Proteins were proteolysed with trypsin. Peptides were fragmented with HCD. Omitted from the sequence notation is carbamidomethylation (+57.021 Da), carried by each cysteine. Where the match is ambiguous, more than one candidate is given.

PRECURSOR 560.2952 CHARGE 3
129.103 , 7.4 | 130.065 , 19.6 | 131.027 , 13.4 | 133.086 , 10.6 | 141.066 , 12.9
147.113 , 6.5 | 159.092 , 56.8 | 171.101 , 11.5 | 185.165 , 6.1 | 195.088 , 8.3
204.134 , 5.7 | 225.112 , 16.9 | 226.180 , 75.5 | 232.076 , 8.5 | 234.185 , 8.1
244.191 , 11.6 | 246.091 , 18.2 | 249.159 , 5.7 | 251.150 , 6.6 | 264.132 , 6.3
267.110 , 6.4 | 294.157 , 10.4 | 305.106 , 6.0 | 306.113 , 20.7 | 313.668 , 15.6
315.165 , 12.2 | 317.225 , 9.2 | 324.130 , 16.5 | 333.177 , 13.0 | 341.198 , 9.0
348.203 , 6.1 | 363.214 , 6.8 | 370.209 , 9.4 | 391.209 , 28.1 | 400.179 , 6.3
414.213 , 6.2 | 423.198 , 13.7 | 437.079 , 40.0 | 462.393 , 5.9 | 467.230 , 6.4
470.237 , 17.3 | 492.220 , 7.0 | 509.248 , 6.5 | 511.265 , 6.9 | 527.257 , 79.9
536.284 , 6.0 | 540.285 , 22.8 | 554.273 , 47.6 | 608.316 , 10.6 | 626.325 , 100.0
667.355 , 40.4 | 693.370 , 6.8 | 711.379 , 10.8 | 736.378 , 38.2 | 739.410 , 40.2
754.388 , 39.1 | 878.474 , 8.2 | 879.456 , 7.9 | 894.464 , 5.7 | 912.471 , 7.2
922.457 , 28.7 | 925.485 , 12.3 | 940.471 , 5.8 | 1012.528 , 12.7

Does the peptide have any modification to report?
Yes, carbamylation on the N-terminus.

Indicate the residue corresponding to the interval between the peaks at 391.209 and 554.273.
Peak-to-peak difference 163.064; matches tyrosine (Y), residue mass 163.063.

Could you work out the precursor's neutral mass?
Take the m/z, subtract 1.00728, multiply what remains by 3, and you get 1677.864 Da.

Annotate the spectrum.
626.325 y6, 527.257 y5, 159.092 imm(W), 554.273 b4, 667.355 b5, 739.410 y7, 754.388 b6, 736.378 b6-18, 922.457 b7-18, 391.209 b3, 470.237 y4, 324.130 internal GHE, 313.668 y6^2, 423.198 internal VGHE, 333.177 y3, 141.066 b1, 1012.528 y9, 925.485 y8, 315.165 y3-18, 608.316 y6-18, 294.157 internal VGH, 370.209 y7^2, 195.088 internal GH, 129.103 y1-18, 912.471 a7, 363.214 a3, 251.150 internal LH, 147.113 y1, 509.248 y5-18, 267.110 internal HE, 264.132 y5^2, 414.213 internal LHY, 940.471 b7, 204.134 y2

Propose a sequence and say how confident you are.
(+43.01)-PLHYISWLVGHEGK
ID confidence: 99%
Competing matches: nothing close

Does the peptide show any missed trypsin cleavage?
It has none.

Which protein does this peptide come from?
Nardilysin (NRDC, O43847), residues 457 to 470.